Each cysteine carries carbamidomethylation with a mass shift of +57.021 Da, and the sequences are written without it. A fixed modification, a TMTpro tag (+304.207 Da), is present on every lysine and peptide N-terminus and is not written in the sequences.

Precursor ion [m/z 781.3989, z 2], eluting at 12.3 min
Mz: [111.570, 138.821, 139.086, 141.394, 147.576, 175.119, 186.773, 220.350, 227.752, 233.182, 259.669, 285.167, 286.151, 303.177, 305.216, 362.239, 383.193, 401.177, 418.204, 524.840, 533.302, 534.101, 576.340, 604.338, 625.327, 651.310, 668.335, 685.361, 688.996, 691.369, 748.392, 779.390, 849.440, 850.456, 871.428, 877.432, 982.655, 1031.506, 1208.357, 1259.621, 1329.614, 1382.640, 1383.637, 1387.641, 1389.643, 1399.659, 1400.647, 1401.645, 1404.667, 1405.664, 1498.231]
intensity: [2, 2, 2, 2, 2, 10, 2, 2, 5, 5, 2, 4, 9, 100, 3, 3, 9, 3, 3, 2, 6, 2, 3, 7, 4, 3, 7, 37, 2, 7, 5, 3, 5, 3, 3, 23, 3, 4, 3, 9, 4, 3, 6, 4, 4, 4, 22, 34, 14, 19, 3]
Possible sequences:
  GGNASGEPGLDQR (high)
Molecular formula: C57[13C]7H105N19[15N]2O24; Error: +1.0 ppm; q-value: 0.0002; Protein: Lysine-specific demethylase 3B (KDM3B, Q7LBC6); Location: 326-338; Taxon: Homo sapiens
Annotated peaks:
175.119,y(1)
303.177,y(2)
418.204,y(3)
685.361,y(6)
871.428,y(8)
362.239,b(1)
533.302,b(3)
604.338,b(4)
691.369,b(5)
748.392,b(6)
877.432,b(7)
1031.506,b(9)
1259.621,b(11)
285.167,y(2)-H2O
286.151,y(2)-NH3
401.177,y(3)-NH3
668.335,y(6)-NH3
576.340,a(4)
849.440,a(7)
383.193,PGLD internal
305.216,tag ion

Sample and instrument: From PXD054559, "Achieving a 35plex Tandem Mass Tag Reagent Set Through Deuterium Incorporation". Species of origin: Homo sapiens. The sample: material: cells. Protein cleavage by trypsin. Fragmentation | HCD.